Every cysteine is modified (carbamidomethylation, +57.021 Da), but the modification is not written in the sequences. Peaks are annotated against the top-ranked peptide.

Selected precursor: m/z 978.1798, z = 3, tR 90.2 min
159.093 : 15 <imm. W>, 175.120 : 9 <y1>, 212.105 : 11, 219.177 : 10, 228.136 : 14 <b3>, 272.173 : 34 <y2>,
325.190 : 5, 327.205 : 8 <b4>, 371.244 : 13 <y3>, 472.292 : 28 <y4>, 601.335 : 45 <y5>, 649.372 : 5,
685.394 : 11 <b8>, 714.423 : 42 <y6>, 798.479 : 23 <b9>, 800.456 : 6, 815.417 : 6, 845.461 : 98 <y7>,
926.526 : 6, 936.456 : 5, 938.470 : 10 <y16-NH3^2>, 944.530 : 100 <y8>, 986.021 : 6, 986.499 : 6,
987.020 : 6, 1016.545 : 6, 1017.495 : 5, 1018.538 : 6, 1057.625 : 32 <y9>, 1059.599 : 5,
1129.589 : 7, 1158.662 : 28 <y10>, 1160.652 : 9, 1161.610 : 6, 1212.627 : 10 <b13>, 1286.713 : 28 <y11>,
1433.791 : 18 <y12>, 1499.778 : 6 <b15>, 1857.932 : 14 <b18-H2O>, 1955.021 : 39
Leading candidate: AGVVSTGLIQNGDWTFQTLVMLETVPR
Estimated probability: 0.99
Lower-ranked matches: none close
Chemical formula: C131H210N34O40S; Monoisotopic mass: 2931.5164 Da; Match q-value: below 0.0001; Observed mass: 2931.518 Da

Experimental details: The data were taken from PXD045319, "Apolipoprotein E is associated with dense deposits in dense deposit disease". Source organism: Homo sapiens. The sample: material: laser-microdissected glomeruli (FFPE kidney biopsy); clinical group: C3 glomerulonephritis. The protease used was trypsin.